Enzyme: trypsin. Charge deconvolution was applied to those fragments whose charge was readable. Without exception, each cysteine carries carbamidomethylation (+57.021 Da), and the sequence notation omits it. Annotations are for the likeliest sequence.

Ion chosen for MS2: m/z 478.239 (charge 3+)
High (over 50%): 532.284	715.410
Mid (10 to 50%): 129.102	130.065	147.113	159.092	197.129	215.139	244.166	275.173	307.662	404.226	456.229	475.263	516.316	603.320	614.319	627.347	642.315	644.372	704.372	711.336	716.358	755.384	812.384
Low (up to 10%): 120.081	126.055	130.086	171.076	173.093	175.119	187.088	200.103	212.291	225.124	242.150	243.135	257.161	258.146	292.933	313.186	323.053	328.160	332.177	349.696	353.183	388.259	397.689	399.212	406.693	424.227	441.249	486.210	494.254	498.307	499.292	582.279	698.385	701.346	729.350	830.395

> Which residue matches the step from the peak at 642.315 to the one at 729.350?
Observed 87.035, residue mass 87.032, matched to serine (S).

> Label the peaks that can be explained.
159.092 imm W | 173.093 int. TA | 175.119 y1 | 200.103 int. AGA | 399.212 b5 | 404.226 y4 | 406.693 b9-H2O++ | 456.229 b6 | 475.263 y5 | 532.284 y6 | 603.320 y7 | 614.319 a7 | 642.315 b7 | 701.346 a8 | 704.372 y8 | 711.336 b8-H2O | 729.350 b8 | 812.384 b9-H2O | 830.395 b9

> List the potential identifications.
RGAGGGWSTAGAGATR
Probability correct: 99%

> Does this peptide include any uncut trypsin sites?
1 missed, following R1.

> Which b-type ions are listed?
b5, b6, b7, b8 and b9.

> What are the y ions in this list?
y1, y4, y5, y6, y7 and y8.